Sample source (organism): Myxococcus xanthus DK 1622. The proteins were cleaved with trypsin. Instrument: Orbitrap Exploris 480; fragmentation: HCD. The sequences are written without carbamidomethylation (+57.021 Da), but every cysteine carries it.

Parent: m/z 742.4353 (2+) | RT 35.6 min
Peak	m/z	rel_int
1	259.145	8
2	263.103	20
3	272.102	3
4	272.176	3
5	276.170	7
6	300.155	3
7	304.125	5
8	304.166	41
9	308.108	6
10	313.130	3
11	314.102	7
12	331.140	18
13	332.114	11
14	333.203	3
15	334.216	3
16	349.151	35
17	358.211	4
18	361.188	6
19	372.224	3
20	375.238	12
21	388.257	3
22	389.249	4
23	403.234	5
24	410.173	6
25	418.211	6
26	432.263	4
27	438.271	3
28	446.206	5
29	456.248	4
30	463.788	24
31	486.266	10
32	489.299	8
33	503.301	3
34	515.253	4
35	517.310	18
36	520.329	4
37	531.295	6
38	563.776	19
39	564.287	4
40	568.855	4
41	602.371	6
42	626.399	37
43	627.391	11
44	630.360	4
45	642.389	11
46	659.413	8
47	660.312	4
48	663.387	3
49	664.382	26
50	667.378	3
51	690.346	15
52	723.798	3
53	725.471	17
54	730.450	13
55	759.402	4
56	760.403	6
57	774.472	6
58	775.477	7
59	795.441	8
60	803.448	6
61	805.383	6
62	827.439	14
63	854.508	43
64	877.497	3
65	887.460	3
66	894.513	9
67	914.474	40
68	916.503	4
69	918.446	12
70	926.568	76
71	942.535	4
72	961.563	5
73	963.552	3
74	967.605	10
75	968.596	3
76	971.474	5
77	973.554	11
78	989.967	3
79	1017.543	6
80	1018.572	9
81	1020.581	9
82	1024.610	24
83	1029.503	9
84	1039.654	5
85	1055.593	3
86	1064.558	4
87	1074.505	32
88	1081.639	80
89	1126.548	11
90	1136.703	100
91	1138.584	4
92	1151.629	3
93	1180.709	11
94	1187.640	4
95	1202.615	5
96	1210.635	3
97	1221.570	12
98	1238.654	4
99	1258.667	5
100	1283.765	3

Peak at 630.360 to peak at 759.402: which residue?
Spacing 129.042 -> glutamate (E), residue mass 129.043.

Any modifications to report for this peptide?
No reportable modification.

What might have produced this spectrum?
VGFVGGIEVPLIQR 99%

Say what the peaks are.
276.170 a3, 300.155 internal GIE, 304.166 b3, 361.188 internal GFVG, 375.238 a4, 403.234 b4, 602.371 a7, 626.399 y5, 630.360 b7, 664.382 y12++, 725.471 y6, 759.402 b8, 854.508 y7, 967.605 y8, 1024.610 y9, 1081.639 y10, 1180.709 y11
Probable co-eluting peptide: DFFCSYFGATLR [z=2] - 263.103 b2, 389.249 y3, 410.173 b3, 517.310 y5, 827.439 y7, 914.474 y8, 1074.505 y9, 1221.570 y10